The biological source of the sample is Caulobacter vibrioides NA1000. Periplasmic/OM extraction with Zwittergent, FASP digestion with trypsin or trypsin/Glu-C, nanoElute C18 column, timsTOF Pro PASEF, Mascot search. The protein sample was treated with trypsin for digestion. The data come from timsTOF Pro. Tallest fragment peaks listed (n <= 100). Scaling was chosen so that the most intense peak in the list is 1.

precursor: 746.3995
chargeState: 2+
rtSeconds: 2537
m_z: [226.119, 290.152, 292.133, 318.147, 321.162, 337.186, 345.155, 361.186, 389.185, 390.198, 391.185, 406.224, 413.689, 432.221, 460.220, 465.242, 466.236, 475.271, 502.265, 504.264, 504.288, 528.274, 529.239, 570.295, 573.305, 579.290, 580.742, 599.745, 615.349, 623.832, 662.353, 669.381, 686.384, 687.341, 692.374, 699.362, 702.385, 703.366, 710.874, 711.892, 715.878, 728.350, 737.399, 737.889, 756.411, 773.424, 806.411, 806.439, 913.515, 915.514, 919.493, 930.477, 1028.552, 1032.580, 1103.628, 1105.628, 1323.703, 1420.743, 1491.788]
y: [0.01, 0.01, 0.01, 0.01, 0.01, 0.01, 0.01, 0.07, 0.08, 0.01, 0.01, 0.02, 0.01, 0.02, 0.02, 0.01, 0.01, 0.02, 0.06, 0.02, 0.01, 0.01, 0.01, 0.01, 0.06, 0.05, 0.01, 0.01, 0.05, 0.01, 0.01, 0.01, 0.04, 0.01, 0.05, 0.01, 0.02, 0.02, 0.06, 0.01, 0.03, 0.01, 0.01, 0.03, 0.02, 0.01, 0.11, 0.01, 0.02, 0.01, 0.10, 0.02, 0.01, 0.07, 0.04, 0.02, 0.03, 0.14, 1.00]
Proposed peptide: APGYAILNLNAGW[+3.9949]K 90%
Calculated monoisotopic mass: 1490.7882 Da
Precursor error: -2.5 ppm
Explained intensity: 82%
Bonds covered: 11 of 13
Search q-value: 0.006
Protein: TonB dependent receptor (CCNA_03615, A0A0H3CDK2)
Observed mass: 1490.784 Da
Annotation: b3 at 226.119; y2 at 337.186; a4 at 361.186; b4 at 389.185; a5 at 432.221; b5 at 460.220; y4 at 465.242; internal-PGYAI at 502.265; b6 at 573.305; y5 at 579.290; internal-PGYAIL at 615.349; y12(2+) at 662.353; b7 at 686.384; y6 at 692.374; y13(2+) at 710.874; precursor-18(2+) at 737.399; precursor-17(2+) at 737.889; y7 at 806.411; b9 at 913.515; y8 at 919.493; y9 at 1032.580; y10 at 1103.628; y12 at 1323.703; y13 at 1420.743; precursor at 1491.788